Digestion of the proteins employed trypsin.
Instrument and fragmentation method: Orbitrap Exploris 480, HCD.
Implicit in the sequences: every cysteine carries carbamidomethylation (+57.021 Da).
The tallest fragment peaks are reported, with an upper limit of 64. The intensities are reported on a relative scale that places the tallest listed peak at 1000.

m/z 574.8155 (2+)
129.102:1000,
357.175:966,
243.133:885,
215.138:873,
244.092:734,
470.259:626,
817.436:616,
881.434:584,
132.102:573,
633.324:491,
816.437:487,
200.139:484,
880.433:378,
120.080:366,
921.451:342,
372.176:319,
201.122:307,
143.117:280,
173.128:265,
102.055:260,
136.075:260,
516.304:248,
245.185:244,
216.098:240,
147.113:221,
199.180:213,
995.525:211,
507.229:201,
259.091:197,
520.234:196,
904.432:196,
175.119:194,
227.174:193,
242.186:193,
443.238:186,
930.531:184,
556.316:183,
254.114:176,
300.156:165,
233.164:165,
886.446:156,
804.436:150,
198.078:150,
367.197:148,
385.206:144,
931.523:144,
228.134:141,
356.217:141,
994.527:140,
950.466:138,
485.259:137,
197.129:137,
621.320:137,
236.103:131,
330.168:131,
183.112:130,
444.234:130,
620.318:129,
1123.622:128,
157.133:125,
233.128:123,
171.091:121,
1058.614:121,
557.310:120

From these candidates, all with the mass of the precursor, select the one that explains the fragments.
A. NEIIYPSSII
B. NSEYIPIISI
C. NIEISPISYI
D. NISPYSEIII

A fits best. How many b and y ions match? 8 for A, 1 for B, 4 for C and 4 for D.

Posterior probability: 99%
Explained peaks: 102.055 = E immonium | 132.102 = y1 | 136.075 = Y immonium | 216.098 = a2 | 227.174 = y2-18 | 244.092 = b2 | 245.185 = y2 | 356.217 = int. EII | 357.175 = b3 | 385.206 = int. PSSI | 470.259 = b4 | 516.304 = y5 | 633.324 = b5 | 904.432 = b8
Probably mixed in: IEELIKLPYLANM[Oxidation]R, charge 3, m/z 573.66; its peaks: 175.119 = y1 | 243.133 = b2 | 372.176 = b3 | 485.259 = b4 | 507.229 = y4 | 620.318 = y5 | 880.433 = y7